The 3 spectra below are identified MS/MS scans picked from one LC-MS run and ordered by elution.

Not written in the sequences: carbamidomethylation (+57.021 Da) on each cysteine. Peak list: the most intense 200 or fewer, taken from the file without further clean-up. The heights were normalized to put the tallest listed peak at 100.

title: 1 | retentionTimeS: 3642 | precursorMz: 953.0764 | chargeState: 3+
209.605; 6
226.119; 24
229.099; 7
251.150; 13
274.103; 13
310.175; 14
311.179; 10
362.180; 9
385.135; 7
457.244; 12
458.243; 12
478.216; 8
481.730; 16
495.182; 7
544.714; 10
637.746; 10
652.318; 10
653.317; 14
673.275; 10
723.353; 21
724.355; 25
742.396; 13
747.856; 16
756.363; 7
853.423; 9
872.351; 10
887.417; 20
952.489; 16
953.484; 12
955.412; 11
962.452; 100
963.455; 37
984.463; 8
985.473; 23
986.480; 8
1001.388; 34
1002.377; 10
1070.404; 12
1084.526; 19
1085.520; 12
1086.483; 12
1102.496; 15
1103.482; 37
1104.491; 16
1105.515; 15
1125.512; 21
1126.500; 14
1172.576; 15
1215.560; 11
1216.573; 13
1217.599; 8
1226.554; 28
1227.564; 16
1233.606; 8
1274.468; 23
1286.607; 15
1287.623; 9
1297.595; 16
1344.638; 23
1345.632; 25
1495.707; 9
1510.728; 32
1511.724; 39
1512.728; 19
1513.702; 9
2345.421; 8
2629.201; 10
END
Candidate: (ac)-ADEHETFESADAGASATYPMQCSALR (90%)
Ions assigned:
962.45  y8
481.73  y8²⁺
1125.51  y9
1226.55  y10
1297.60  y11
495.18  b4
872.35  b7
1001.39  b8
544.71  b9²⁺
1274.47  b11
637.75  b11²⁺
673.28  b12²⁺
747.86  y14-H2O²⁺
1070.40  b9-H2O
274.10  SAD internal
963.46  y8 13C
1227.56  y10 13C

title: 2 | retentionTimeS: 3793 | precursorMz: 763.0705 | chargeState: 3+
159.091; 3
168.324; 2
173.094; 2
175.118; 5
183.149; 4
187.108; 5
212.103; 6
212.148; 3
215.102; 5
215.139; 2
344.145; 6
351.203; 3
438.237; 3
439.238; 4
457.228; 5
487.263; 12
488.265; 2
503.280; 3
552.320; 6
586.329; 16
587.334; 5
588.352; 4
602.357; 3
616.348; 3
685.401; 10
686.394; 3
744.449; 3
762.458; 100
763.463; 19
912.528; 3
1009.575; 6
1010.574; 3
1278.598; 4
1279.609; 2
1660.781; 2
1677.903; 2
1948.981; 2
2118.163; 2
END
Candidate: DVELLSNKESYPNIVVGTPGR (90%)
Ions assigned:
175.12  y1
487.26  y5
586.33  y6
685.40  y7
912.53  y9
1009.58  y10
215.10  b2
344.15  b3
457.23  b4
187.11  a2
212.10  PN internal
488.27  y5 13C
587.33  y6 13C
1010.57  y10 13C

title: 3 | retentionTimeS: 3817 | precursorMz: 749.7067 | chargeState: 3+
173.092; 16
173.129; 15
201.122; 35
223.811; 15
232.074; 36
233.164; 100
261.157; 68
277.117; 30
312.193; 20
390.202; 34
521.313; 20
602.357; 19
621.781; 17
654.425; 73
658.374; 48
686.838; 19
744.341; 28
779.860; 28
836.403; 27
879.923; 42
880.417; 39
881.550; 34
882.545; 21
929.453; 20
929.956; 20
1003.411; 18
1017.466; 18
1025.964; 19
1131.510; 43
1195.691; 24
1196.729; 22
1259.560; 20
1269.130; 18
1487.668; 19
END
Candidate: IFEVSLADLQNDEDHAFRK (99%)
Ions assigned:
521.31  y4
658.37  y5
1017.47  y8
1131.51  y9
1259.56  y10
1487.67  y12
744.34  y12²⁺
779.86  y13²⁺
836.40  y14²⁺
879.92  y15²⁺
929.45  y16²⁺
261.16  b2
390.20  b3
621.78  y10-NH3²⁺
233.16  a2
201.12  SL internal
277.12  FE internal
880.42  y15²⁺ 13C
929.96  y16²⁺ 13C

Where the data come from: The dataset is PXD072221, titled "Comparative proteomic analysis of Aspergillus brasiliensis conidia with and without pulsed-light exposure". In terms of species, the sample is from Aspergillus brasiliensis CBS 101740. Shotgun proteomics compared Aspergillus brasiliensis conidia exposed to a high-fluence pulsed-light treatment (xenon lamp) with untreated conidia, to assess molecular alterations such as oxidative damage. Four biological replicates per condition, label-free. Recorded for this sample: strain: CBS 101740; material: conidia; treatment: pulsed light; dose: 1.24 J/cm2. The proteins were cleaved with trypsin. Spectra were acquired on Q Exactive HF.